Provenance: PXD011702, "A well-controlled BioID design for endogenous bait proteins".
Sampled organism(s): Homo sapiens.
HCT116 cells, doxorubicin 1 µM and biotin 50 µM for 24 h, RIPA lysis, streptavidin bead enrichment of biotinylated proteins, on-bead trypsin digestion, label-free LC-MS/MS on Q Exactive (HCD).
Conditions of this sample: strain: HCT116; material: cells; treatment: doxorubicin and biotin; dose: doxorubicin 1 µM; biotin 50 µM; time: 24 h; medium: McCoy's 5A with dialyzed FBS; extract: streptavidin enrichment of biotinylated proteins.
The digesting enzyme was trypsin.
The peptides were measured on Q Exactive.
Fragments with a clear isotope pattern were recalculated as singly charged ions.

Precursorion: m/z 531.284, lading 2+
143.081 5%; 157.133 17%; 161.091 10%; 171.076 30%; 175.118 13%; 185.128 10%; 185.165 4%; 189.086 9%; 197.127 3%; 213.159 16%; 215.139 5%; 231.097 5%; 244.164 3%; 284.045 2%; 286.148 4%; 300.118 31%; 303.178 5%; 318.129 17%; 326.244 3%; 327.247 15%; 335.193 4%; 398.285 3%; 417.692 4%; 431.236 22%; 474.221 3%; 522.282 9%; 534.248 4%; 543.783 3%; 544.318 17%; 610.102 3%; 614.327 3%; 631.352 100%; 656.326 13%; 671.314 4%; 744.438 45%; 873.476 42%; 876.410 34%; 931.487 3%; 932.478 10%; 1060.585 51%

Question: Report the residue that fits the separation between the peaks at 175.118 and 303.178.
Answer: Measured gap 128.060 versus residue mass 128.059: a match to glutamine (Q).

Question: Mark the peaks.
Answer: 161.091 [a(2)], 171.076 [b(2)-H2O], 175.118 [y(1)], 189.086 [b(2)], 231.097 [TE internal], 286.148 [y(2)-NH3], 300.118 [b(3)-H2O], 303.178 [y(2)], 318.129 [b(3)], 431.236 [y(3)], 522.282 [precursor-H2O^2], 544.318 [y(4)], 614.327 [y(5)-NH3], 631.352 [y(5)], 744.438 [y(6)], 873.476 [y(7)]

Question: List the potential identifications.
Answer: STEISLQQR - 99%

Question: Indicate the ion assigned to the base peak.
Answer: At m/z 631.352 the ion is y(5), which denotes the last 5 residues (SLQQR), charge 1+.

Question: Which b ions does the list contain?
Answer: b2 and b3.